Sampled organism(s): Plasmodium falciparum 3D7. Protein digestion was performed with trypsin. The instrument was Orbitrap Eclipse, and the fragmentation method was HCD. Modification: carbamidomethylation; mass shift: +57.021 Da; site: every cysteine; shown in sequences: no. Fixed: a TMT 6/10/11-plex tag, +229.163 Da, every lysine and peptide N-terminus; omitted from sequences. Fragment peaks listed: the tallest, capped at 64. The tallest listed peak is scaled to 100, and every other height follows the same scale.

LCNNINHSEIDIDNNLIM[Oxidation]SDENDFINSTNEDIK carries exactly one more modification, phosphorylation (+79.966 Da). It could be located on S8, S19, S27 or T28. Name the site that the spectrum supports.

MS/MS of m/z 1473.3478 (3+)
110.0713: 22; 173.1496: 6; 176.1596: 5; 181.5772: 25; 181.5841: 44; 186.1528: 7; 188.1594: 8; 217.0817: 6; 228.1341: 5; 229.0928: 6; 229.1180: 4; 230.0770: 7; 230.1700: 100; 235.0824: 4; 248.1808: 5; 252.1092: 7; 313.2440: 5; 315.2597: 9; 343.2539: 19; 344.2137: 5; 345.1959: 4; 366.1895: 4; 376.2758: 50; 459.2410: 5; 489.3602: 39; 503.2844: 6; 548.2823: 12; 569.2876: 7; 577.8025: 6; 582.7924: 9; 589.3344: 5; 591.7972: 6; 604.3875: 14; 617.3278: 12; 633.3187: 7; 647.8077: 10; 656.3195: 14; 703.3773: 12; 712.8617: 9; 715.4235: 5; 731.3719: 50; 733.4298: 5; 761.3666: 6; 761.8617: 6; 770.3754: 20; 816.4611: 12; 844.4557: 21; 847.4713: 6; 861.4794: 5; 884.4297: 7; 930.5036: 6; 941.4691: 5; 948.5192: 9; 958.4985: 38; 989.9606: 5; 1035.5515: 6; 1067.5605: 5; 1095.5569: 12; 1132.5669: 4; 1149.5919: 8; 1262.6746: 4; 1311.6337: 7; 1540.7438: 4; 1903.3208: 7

Agreement with y7 at 1035.5515, y8 at 1149.5919 and y9 at 1262.6746 is found for S19 but not for S27. There is a fit between y6 at 948.5192, y7 at 1035.5515 and y8 at 1149.5919 and S19, and none between y6 at 948.5192, y7 at 1035.5515 and y8 at 1149.5919 and T28. S19 fits b9^2 at 656.3195, b10^2 at 712.8617 and b11^2 at 770.3754; the alternative, S8, fails to. site: S19 | peptide: LCNNINHSEIDIDNNLIM[Oxidation]S[Phospho]DENDFINSTNEDIK.

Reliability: 99%
Peak labels: y1 at 376.2758, y2 at 489.3602, y3 at 604.3875, y4 at 733.4298, y5 at 847.4713, y6 at 948.5192, y7 at 1035.5515, y8 at 1149.5919, y9 at 1262.6746, b1 at 343.2539, b2 at 503.2844, b3 at 617.3278, b4 at 731.3719, b5 at 844.4557, b6 at 958.4985, b7 at 1095.5569, b7^2 at 548.2823, b8^2 at 591.7972, b9 at 1311.6337, b9^2 at 656.3195, b10^2 at 712.8617, b11^2 at 770.3754, b13^2 at 884.4297, y4-H2O at 715.4235, y6-H2O at 930.5036, y8-NH3 at 1132.5669, b8-H2O^2 at 582.7924, b9-NH3^2 at 647.8077, b11-H2O^2 at 761.3666, b11-NH3^2 at 761.8617, b15-NH3^2 at 989.9606, a1 at 315.2597, a3 at 589.3344, a4 at 703.3773, a5 at 816.4611, a7 at 1067.5605, internal SE at 217.0817, internal NI at 228.1341, internal NN at 229.0928, internal ID at 229.1180, internal DN at 230.0770, internal NH at 252.1092, immonium H at 110.0713, intact tag at 230.1700